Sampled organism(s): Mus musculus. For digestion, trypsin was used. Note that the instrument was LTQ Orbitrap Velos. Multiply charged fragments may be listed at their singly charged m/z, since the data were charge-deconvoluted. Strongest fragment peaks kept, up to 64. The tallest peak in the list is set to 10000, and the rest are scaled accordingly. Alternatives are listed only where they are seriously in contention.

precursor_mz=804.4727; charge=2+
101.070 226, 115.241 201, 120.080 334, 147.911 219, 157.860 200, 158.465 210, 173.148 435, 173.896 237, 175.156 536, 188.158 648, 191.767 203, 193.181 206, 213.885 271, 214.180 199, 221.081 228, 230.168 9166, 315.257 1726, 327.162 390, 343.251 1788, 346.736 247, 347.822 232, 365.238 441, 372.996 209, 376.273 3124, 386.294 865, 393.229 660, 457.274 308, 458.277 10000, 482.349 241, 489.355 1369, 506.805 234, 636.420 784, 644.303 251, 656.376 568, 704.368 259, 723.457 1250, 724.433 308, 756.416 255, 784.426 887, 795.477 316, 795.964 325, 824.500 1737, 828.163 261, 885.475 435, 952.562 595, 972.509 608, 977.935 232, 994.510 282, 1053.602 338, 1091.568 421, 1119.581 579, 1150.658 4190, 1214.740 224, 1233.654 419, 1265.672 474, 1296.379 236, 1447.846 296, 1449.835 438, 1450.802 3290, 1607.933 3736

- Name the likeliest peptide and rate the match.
  1) (tmt)-LDPTQTSFLK(tmt) [0.99]

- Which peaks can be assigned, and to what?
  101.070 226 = imm Q, 115.241 201 = unassigned, 120.080 334 = imm F, 147.911 219 = unassigned, 157.860 200 = unassigned, 158.465 210 = unassigned, 173.148 435 = unassigned, 173.896 237 = unassigned, 175.156 536 = unassigned, 188.158 648 = unassigned, 191.767 203 = unassigned, 193.181 206 = unassigned, 213.885 271 = unassigned, 214.180 199 = unassigned, 221.081 228 = unassigned, 230.168 9166 = whole tag, 315.257 1726 = a1, 327.162 390 = int PTQ, 343.251 1788 = b1, 346.736 247 = unassigned, 347.822 232 = unassigned, 365.238 441 = unassigned, 372.996 209 = unassigned, 376.273 3124 = y1, 386.294 865 = unassigned, 393.229 660 = unassigned, 457.274 308 = unassigned, 458.277 10000 = b2, 482.349 241 = unassigned, 489.355 1369 = y2, 506.805 234 = unassigned, 636.420 784 = y3, 644.303 251 = unassigned, 656.376 568 = b4, 704.368 259 = unassigned, 723.457 1250 = y4, 724.433 308 = unassigned, 756.416 255 = unassigned, 784.426 887 = b5, 795.477 316 = unassigned, 795.964 325 = precursor-NH3^2, 824.500 1737 = y5, 828.163 261 = unassigned, 885.475 435 = b6, 952.562 595 = y6, 972.509 608 = b7, 977.935 232 = unassigned, 994.510 282 = unassigned, 1053.602 338 = y7, 1091.568 421 = unassigned, 1119.581 579 = b8, 1150.658 4190 = y8, 1214.740 224 = unassigned, 1233.654 419 = unassigned, 1265.672 474 = y9, 1296.379 236 = unassigned, 1447.846 296 = unassigned, 1449.835 438 = unassigned, 1450.802 3290 = unassigned, 1607.933 3736 = precursor